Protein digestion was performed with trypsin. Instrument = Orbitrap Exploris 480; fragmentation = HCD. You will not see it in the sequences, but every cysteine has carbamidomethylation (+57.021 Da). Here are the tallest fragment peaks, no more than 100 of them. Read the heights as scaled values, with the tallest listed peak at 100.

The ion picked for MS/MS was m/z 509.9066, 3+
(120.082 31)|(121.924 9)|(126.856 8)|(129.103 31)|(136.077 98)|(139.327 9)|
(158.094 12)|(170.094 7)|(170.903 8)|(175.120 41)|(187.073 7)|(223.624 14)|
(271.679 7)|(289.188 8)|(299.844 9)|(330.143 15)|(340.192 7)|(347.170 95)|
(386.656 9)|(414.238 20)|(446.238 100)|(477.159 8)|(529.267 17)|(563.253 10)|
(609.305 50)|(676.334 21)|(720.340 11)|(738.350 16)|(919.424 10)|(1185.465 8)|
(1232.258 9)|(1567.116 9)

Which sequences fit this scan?
DGKIDFNEYVGDR
Conf.: firm
Alternative assignments: none close

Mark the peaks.
175.120 = y1, 347.170 = y3, 446.238 = y4, 223.624 = y4++, 609.305 = y5, 738.350 = y6, 414.238 = b4, 529.267 = b5, 676.334 = b6, 919.424 = b8, 158.094 = y1-NH3, 330.143 = y3-NH3, 720.340 = y6-H2O, 120.082 = immonium F, 136.077 = immonium Y

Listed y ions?
y1, y3, y4, y5 and y6.

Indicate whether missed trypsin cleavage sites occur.
1 missed, following K3.

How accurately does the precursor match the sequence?
Expected m/z 509.9073; deviation -1.4 ppm.